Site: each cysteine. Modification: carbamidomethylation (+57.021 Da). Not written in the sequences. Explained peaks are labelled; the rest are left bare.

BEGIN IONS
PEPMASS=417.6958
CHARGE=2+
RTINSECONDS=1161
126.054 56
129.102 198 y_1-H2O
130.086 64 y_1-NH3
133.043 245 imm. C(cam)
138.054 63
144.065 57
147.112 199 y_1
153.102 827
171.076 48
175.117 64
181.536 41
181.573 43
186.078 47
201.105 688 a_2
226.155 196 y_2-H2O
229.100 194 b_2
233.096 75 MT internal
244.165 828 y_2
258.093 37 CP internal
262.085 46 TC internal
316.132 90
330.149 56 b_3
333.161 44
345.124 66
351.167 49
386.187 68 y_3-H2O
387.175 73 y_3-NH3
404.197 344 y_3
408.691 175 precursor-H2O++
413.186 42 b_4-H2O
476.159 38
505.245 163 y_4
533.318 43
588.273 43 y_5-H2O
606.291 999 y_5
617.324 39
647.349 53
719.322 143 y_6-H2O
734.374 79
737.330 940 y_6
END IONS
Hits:
#1 PMTTCPK 99%
Elemental formula: C34H59N9O11S2; Calculated monoisotopic mass: 833.3775 Da; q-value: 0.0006; Protein: Mucin-5AC (MUC5AC, P98088); Location: 700-706

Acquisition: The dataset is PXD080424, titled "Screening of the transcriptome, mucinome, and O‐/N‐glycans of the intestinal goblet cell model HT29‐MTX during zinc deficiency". The sample derives from Homo sapiens. The study asks how zinc deficiency changes the secreted mucin O-glycoproteome (mucinome) of the human goblet cell model HT29-MTX. Cells were grown under zinc deficient, zinc adequate and control conditions in biological triplicates, and mucins in the culture supernatant (plus one cell lysate) were enriched and analysed by glycoproteomics. The peptides come from proteins digested with trypsin. Mass spectrometer Orbitrap Eclipse, fragmentation HCD.